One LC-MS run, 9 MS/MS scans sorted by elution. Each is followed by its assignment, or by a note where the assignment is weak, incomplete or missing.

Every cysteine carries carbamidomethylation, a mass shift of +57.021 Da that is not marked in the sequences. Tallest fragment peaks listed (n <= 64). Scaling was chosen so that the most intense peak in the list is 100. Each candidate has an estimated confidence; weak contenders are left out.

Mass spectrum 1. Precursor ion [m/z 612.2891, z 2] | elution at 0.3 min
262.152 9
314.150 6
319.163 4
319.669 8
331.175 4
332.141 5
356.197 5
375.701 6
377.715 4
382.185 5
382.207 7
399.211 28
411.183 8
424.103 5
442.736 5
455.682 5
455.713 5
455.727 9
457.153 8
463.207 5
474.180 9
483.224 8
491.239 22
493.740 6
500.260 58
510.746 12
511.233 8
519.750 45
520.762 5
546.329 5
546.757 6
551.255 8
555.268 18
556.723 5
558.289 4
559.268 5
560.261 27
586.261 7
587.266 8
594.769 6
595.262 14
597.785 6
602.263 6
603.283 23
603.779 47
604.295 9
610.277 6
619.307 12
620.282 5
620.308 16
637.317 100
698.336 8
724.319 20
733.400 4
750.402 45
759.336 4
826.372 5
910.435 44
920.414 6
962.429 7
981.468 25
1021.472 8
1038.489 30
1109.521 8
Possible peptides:
  NAGACIHTHSR, almost certain
Peak annotations:
637.317 y5+
500.260 y4+
603.779 precursor-NH3++
750.402 y6+
519.750 y9++
910.435 y7+
1038.489 y9+
399.211 y3+
981.468 y8+
603.283 precursor-H2O++
491.239 y8++
724.319 b7+
555.268 y10++
510.746 y9-H2O++
619.307 y5-H2O+
262.152 y2+
474.180 b5+
1021.472 y9-NH3+
411.183 internal-CIH
587.266 b6+
511.233 y9-NH3++
1109.521 y10+
483.224 y4-NH3+
457.153 b5-NH3+
962.429 b9+
314.150 b4+
546.757 y10-NH3++
375.701 y6++
455.713 y7++
620.282 y5-NH3+
382.185 y3-NH3+
463.207 internal-HTHS
559.268 a6+
319.163 y5++

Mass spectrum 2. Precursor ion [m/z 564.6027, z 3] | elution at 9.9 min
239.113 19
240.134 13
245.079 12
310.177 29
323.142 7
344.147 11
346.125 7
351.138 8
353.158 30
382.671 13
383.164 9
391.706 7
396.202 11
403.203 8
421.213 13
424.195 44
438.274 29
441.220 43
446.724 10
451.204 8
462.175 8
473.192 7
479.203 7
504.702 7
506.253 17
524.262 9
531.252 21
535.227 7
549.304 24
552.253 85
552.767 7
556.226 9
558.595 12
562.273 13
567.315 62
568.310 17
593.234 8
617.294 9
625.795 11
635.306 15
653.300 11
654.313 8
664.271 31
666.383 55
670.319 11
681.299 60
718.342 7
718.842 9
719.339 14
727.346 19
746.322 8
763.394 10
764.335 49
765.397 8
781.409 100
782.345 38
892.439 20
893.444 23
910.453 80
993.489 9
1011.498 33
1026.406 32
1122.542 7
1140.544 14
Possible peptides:
  THNAQETEDVEKYK, almost certain
Peak annotations:
781.409 y6+
552.253 b5+
910.453 y7+
567.315 y4+
681.299 b6+
666.383 y5+
764.335 b7-H2O+
424.195 b4+
782.345 b7+
1011.498 y8+
1026.406 b9+
664.271 b6-NH3+
353.158 b3+
310.177 y2+
438.274 y3+
549.304 y4-H2O+
892.439 y7-H2O+
239.113 b2+
727.346 y12++
506.253 y8++
1140.544 y9+
719.339 y12-H2O++ 2nd isotope
382.671 b7-H2O++
245.079 internal-ED
558.595 precursor-H2O+++
653.300 a6+
344.147 internal-EDV
670.319 y11++
396.202 a4+
625.795 y10-H2O++
763.394 y6-H2O+
446.724 y7-H2O++
524.262 a5+
383.164 b7-NH3++
993.489 y8-H2O+
718.842 y12-H2O++ isotope
451.204 internal-HNAQ
535.227 b5-NH3+
504.702 b9-H2O++
346.125 internal-TED
473.192 internal-EDVE
1122.542 y9-H2O+
718.342 y12-H2O++

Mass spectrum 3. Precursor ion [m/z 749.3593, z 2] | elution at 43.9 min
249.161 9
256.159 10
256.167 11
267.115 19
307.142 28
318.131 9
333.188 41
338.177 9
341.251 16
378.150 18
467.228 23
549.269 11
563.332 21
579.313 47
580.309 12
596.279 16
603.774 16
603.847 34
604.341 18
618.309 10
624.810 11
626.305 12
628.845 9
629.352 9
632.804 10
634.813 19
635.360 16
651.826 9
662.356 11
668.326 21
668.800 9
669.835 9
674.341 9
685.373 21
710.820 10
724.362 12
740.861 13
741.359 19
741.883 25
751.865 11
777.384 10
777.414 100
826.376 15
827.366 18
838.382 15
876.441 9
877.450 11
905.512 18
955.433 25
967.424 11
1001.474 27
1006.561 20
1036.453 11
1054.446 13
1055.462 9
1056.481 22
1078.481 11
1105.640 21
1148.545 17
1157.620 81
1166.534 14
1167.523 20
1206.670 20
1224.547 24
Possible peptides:
  YSVFSHDELICK, highly likely
Peak annotations:
307.142 y2+
1001.474 y8+
1148.545 y9+
596.279 b10++
662.356 y5+
1078.481 b9+
777.384 y6+

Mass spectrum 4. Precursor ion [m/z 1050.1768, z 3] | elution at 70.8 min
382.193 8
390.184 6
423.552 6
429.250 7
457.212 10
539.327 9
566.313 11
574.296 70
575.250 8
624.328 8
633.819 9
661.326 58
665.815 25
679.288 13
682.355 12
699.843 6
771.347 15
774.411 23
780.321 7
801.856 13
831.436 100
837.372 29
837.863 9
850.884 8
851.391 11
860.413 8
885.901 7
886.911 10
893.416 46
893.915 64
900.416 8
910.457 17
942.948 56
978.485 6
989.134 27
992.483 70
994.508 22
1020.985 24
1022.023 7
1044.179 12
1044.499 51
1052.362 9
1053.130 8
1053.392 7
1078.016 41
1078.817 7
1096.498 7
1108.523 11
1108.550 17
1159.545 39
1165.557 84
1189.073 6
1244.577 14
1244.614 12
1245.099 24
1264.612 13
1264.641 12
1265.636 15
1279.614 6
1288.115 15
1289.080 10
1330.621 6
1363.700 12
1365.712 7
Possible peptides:
  LAPFHGPGHWNDPDMIVVGNYGLSPSQSR, highly likely
Peak annotations:
831.436 y8+
1165.557 y11+
992.483 b18++
574.296 y5+
893.915 b16++ isotope
661.326 y6+
942.948 b17++
1044.499 precursor-NH3+++
893.416 b16++
1078.016 b20++
1159.545 b21++
1020.985 b19++
774.411 y7+
994.508 y9+
1108.550 y10+
910.457 y17++
1265.636 y12+ isotope
771.347 b14++
1288.115 b24++
1244.614 b23++
1044.179 precursor-H2O+++
1363.700 y13+
682.355 y13++
1264.641 y12+
566.313 b5+
457.212 internal-PDMI
429.250 b4+
1279.614 b24-NH3++

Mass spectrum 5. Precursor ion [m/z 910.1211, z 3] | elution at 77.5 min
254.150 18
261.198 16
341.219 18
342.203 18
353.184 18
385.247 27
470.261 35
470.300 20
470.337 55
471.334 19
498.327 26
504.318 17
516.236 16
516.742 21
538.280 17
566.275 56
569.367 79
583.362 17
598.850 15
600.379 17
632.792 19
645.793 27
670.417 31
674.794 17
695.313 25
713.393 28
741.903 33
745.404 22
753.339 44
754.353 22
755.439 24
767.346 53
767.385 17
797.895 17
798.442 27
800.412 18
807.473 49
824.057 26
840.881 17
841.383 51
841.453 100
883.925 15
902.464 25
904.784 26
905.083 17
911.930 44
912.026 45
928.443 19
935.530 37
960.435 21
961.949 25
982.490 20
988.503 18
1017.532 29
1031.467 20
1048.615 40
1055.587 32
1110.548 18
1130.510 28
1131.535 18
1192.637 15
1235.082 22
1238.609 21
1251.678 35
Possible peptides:
  [-17.0265]-QVAFHEAGHAVCGWFLQHAEPILK, almost certain
Peak annotations:
566.275 b5+
470.337 y4+
767.346 b14++
807.473 y7+
1048.615 y9+
935.530 y8+
670.417 y6+
1017.532 y18++
645.793 b12++
695.313 b6+
1235.082 b22++
960.435 b9+
1031.467 b10+
254.150 a3+
840.881 b15++
538.280 a5+
516.236 b10++

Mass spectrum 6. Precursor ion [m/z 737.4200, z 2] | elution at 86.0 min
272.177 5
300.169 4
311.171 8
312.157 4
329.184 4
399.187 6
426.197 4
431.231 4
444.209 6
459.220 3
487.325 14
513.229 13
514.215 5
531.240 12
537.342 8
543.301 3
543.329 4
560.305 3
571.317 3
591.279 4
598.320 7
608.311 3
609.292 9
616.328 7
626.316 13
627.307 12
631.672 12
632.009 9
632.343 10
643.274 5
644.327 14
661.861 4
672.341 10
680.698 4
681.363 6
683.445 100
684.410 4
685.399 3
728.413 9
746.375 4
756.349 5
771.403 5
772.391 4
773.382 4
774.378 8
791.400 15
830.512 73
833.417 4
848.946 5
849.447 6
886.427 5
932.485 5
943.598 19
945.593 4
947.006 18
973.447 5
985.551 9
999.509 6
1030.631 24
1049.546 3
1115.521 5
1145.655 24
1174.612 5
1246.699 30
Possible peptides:
  NLTDSLFPVGGILK, almost certain
Peak annotations:
683.445 y7+
830.512 y8+
1246.699 y12+
1030.631 y10+
1145.655 y11+
943.598 y9+
791.400 b7+
644.327 b6+
487.325 y5+
513.229 b5-H2O+
626.316 b6-H2O+
627.307 b6-NH3+
531.240 b5+
728.413 precursor-H2O++
537.342 internal-PVGGIL
774.378 b7-NH3+
311.171 b3-H2O+
616.328 a6+
444.209 b4+
514.215 b5-NH3+
312.157 b3-NH3+
773.382 b7-H2O+
329.184 b3+
426.197 b4-H2O+

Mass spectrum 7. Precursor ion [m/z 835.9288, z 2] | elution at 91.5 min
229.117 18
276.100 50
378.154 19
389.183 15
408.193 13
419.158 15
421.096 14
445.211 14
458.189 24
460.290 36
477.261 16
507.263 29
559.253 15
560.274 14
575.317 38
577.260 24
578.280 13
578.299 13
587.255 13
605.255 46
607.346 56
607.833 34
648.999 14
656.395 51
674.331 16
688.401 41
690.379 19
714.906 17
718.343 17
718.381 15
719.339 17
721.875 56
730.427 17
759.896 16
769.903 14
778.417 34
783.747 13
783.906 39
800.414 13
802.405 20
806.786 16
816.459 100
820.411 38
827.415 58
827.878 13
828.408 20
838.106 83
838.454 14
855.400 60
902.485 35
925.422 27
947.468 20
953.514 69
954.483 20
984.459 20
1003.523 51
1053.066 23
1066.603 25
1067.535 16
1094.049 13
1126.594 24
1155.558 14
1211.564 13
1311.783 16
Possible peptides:
  DINDFLHQLDATLR, almost certain
Peak annotations:
816.459 y7+
953.514 y8+
855.400 b7+
827.415 precursor-NH3++
721.875 y12++
607.346 y10++
605.255 b5+
688.401 y6+
575.317 y5+
460.290 y4+
778.417 y13++
1066.603 y9+
458.189 b4+
577.260 a5+
229.117 b2+
718.343 b6+
477.261 y8++
769.903 y13-NH3++
587.255 b5-H2O+
1211.564 b10+

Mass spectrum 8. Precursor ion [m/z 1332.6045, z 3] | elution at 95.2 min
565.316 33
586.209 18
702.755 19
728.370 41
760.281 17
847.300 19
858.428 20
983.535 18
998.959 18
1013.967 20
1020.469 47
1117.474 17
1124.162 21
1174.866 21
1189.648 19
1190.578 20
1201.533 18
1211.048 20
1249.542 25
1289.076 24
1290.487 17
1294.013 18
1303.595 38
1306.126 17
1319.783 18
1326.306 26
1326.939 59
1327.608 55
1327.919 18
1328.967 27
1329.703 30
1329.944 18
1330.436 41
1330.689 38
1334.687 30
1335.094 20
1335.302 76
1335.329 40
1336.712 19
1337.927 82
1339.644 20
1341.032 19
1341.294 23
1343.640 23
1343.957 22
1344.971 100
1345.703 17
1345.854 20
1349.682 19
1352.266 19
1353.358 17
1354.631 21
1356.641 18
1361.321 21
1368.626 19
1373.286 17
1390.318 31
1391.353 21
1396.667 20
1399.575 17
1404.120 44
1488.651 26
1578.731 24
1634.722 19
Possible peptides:
  VDLRPWMTQIEDQSDANSCTANAMAGIYEYLNYR, about even
Peak annotations:
1326.939 precursor-NH3+++
1020.469 y7+
728.370 y5+
565.316 y4+
1488.651 b27++
1190.578 y9+
1634.722 b29++
1201.533 b21-NH3++
998.959 y17++

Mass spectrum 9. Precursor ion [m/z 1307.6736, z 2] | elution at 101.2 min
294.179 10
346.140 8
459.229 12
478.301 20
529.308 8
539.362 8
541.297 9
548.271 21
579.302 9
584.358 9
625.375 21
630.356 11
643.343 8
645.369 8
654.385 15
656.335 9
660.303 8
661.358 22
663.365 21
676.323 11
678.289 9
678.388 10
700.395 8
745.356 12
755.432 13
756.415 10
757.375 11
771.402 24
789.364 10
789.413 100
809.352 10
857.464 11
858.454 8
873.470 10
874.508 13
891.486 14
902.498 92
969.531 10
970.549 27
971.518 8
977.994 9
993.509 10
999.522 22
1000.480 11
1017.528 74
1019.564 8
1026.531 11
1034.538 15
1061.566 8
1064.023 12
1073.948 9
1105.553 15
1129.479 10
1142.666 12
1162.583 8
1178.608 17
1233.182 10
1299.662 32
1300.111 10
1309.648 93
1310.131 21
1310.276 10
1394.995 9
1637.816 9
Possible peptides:
  LFTEALQVDPSNETVLTMFAIFK, highly likely
Peak annotations:
902.498 b8+
1017.528 b9+
970.549 y8+
999.522 b9-H2O+
625.375 y5+
478.301 y4+
874.508 a8+
857.464 y7+
294.179 y2+
756.415 y6+

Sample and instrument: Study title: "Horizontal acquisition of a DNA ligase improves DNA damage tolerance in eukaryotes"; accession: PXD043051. Organism: Adineta vaga. Recorded for this sample: material: whole animal soluble protein extract. Protease: trypsin. The peptides were measured on timsTOF Pro.